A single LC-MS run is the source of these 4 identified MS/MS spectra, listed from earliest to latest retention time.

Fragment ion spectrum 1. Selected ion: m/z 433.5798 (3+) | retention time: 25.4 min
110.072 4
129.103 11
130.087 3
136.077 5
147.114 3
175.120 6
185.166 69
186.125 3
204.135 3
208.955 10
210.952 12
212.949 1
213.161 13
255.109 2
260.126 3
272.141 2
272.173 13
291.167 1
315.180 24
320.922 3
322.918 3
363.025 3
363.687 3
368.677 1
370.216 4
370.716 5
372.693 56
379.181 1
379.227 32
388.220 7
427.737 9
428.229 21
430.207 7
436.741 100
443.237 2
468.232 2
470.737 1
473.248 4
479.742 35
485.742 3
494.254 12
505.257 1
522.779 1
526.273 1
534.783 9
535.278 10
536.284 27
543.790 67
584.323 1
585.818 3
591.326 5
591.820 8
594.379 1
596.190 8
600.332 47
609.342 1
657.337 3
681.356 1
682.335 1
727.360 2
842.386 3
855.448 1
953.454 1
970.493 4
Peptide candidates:
#1 VIVDDRGRPSGK	99%
Elemental formula: C54H95N19O18 | Share of listed intensity explained: 62%
Assignments: 129.103 [y1-H2O], 130.087 [y1-NH3], 147.114 [y1], 185.166 [a2], 186.125 [y2-H2O], 204.135 [y2], 213.161 [b2], 291.167 [y3], 370.716 [y7-NH3++], 379.227 [y7++], 388.220 [y4], 427.737 [y8-H2O++], 428.229 [y8-NH3++], 436.741 [y8++], 485.742 [y9-NH3++], 494.254 [y9++], 534.783 [y10-H2O++], 535.278 [y10-NH3++], 543.790 [y10++], 584.323 [y6-NH3], 591.326 [y11-H2O++], 591.820 [y11-NH3++], 600.332 [y11++], 681.356 [b6-NH3], 855.448 [y8-NH3]

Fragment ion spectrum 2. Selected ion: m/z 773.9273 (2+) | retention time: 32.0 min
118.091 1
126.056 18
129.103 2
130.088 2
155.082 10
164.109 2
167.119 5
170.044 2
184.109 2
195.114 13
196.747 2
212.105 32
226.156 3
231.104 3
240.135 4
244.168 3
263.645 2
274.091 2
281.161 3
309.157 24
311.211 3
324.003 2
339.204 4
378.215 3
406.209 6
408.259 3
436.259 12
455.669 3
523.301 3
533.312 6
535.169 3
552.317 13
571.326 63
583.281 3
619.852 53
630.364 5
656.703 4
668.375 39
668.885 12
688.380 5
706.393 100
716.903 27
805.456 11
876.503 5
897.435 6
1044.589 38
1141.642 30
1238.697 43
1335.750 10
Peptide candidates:
#1 GGPPPPPAAVPGPGPGPK	99%
Elemental formula: C72H111N19O19 | Share of listed intensity explained: 87%
Assignments: 129.103 [y1-H2O], 130.088 [y1-NH3], 155.082 [int(GP)], 167.119 [int(PP-CO)], 184.109 [a3], 195.114 [int(PP)], 212.105 [b3], 226.156 [y2-H2O], 240.135 [int(PAA)], 244.168 [y2], 281.161 [a4], 309.157 [b4], 339.204 [int(PAAV)], 378.215 [a5], 406.209 [b5], 436.259 [int(PPAAV)], 533.312 [int(PPPAAV)], 552.317 [y6], 571.326 [y13++], 619.852 [y14++], 668.375 [y15++], 706.393 [y8], 716.903 [y16++], 805.456 [y9], 876.503 [y10], 1044.589 [y12], 1141.642 [y13], 1238.697 [y14], 1335.750 [y15]

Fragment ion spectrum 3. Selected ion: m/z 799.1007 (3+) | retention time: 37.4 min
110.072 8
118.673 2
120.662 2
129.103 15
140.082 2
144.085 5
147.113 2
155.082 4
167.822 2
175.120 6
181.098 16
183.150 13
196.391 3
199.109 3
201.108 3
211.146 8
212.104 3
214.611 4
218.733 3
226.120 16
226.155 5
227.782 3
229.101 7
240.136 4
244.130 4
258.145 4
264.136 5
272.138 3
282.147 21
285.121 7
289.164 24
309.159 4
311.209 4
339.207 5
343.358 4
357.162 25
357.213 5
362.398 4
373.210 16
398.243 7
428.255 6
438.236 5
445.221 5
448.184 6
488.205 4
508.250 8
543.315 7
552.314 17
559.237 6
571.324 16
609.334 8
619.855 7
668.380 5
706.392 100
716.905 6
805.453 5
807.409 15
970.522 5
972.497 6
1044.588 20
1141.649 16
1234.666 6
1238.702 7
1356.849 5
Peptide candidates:
#1 GVPTTPPQAGGPPPPPAAVPGPGPGPK	90%
Elemental formula: C110H171N29O31 | Share of listed intensity explained: 53%
Assignments: 129.103 [a2], 147.113 [y1], 155.082 [int(GP)], 181.098 [int(PT-H2O)], 199.109 [int(PT)], 212.104 [int(GGP)], 226.120 [int(PQ)], 226.155 [a3], 240.136 [int(PAA)], 309.159 [int(GGPP)], 398.243 [y4], 438.236 [b5-H2O], 508.250 [int(PPQAGG)], 552.314 [y6], 571.324 [y13++], 609.334 [y7], 619.855 [y14++], 668.380 [y15++], 706.392 [y8], 716.905 [y16++], 805.453 [y9], 970.522 [y22++], 1044.588 [y12], 1141.649 [y13], 1238.702 [y14]

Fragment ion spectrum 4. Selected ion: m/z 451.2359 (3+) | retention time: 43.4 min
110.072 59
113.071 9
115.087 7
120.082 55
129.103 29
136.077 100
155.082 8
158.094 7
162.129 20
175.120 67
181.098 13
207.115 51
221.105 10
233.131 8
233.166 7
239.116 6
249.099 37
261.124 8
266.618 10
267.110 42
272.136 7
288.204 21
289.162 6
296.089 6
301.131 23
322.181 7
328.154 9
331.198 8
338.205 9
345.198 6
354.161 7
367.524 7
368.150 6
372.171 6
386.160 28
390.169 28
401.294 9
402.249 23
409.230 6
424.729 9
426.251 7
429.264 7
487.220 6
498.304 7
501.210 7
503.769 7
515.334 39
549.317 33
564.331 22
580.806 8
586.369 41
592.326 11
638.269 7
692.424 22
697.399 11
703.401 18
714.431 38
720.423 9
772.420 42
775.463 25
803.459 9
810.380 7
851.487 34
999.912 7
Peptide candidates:
#1 AYHEHQANLLR	99%
Elemental formula: C59H90N20O17 | Share of listed intensity explained: 52%
Assignments: 110.072 [immonium H], 136.077 [immonium Y], 158.094 [y1-NH3], 175.120 [y1], 207.115 [a2], 239.116 [int(HE-CO)], 249.099 [int(HE-H2O)], 267.110 [int(HE)], 288.204 [y2], 301.131 [int(YH)], 354.161 [b3-H2O], 372.171 [b3], 401.294 [y3], 426.251 [y7++], 498.304 [y4-NH3], 501.210 [b4], 515.334 [y4], 586.369 [y5], 638.269 [b5], 697.399 [y6-NH3], 714.431 [y6], 851.487 [y7]

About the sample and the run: The sample was taken from Homo sapiens. The fragmentation method was HCD.